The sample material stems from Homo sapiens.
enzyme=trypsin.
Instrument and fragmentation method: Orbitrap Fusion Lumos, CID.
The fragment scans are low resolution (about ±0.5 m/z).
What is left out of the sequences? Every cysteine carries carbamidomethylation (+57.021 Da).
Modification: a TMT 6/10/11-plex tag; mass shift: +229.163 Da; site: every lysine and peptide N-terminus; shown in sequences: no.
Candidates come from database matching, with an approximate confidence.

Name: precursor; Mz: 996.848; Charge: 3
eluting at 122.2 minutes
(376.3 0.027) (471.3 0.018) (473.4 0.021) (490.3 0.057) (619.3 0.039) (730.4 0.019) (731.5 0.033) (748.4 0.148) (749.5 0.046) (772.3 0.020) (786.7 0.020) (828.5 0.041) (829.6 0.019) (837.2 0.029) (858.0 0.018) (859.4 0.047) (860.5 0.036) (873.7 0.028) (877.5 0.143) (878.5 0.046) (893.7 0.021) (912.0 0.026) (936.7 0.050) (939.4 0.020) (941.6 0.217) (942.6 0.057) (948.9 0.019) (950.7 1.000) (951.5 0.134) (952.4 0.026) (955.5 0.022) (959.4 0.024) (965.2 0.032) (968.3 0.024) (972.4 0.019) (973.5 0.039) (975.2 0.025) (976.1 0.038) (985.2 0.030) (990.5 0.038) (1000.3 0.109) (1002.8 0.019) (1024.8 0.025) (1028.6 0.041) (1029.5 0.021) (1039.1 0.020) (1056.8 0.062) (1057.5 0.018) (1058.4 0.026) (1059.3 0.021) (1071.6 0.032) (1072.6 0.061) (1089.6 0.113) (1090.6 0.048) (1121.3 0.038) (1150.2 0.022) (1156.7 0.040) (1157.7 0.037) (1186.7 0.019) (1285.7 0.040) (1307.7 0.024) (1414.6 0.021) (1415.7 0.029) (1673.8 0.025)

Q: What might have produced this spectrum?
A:
1. ELENLLSQEEEENIVLEEENK (99%)

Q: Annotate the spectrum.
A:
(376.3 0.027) [y1] (471.3 0.018) [?] (473.4 0.021) [y2-NH3] (490.3 0.057) [y2] (619.3 0.039) [y3] (730.4 0.019) [?] (731.5 0.033) [y4-NH3] (748.4 0.148) [y4] (749.5 0.046) [y4 13C] (772.3 0.020) [?] (786.7 0.020) [?] (828.5 0.041) [b5] (829.6 0.019) [b5 13C] (837.2 0.029) [?] (858.0 0.018) [?] (859.4 0.047) [y5-H2O] (860.5 0.036) [?] (873.7 0.028) [?] (877.5 0.143) [y5] (878.5 0.046) [y5 13C] (893.7 0.021) [?] (912.0 0.026) [?] (936.7 0.050) [?] (939.4 0.020) [?] (941.6 0.217) [b6 or b14-H2O++] (942.6 0.057) [?] (948.9 0.019) [?] (950.7 1.000) [b14++] (951.5 0.134) [?] (952.4 0.026) [?] (955.5 0.022) [?] (959.4 0.024) [?] (965.2 0.032) [?] (968.3 0.024) [?] (972.4 0.019) [?] (973.5 0.039) [y6-NH3] (975.2 0.025) [?] (976.1 0.038) [?] (985.2 0.030) [?] (990.5 0.038) [y6] (1000.3 0.109) [b15++] (1002.8 0.019) [?] (1024.8 0.025) [?] (1028.6 0.041) [b7] (1029.5 0.021) [b7 13C] (1039.1 0.020) [?] (1056.8 0.062) [?] (1057.5 0.018) [?] (1058.4 0.026) [?] (1059.3 0.021) [?] (1071.6 0.032) [y7-H2O] (1072.6 0.061) [?] (1089.6 0.113) [y7] (1090.6 0.048) [y7 13C] (1121.3 0.038) [b17++] (1150.2 0.022) [?] (1156.7 0.040) [b8] (1157.7 0.037) [?] (1186.7 0.019) [?] (1285.7 0.040) [b9] (1307.7 0.024) [?] (1414.6 0.021) [b10] (1415.7 0.029) [?] (1673.8 0.025) [?]

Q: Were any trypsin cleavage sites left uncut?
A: No missed cleavages.

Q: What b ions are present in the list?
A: b5, b7, b8, b9, b10, b14, b15 and b17.